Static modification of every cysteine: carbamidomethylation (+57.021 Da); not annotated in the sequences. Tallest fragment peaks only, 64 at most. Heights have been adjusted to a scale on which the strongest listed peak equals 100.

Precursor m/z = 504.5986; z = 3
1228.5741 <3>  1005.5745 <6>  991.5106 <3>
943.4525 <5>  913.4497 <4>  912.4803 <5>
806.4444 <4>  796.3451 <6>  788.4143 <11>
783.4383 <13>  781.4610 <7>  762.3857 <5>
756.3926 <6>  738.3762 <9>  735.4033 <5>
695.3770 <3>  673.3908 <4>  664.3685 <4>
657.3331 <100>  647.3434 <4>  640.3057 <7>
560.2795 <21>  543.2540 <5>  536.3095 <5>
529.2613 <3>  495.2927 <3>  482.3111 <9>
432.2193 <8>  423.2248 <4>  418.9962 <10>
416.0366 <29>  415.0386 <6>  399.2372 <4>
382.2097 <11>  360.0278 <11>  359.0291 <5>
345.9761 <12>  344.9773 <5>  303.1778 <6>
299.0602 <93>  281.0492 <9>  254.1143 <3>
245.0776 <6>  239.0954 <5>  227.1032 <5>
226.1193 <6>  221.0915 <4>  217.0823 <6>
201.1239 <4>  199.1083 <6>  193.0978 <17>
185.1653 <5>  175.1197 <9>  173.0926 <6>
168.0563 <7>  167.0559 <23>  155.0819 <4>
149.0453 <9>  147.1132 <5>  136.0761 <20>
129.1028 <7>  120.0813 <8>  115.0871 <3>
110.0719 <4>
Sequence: QVK[+43.0058]IEDVPQEQR
Match confidence: more likely than not
Competing matches: [+43.0058]-QVKIEDVPQEQR (less likely)
Measured neutral mass: 1510.774 Da
Labelled peaks, assuming the first: y1 175.1197; y2 303.1778; b3-NH3 382.2097; b3 399.2372; y3 432.2193; b4-NH3 495.2927; int(K[+43.0058]IED) 529.2613; y4-NH3 543.2540; y4 560.2795; y5-NH3 640.3057; y5 657.3331; b6-H2O 738.3762; b6 756.3926

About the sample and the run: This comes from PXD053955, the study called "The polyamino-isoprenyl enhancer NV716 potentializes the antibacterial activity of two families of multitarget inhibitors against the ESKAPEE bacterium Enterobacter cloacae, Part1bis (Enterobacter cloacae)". Species of origin: Enterobacter cloacae. The sample: strain: ATCC 23355; material: cell lysate; extract: streptavidin enrichment of click-labelled proteins. The digestion used trypsin. Measurements were performed with Q Exactive Plus as the instrument. These are deconvoluted peaks, so an ion of higher charge, the precursor included, can appear at its 1+ m/z.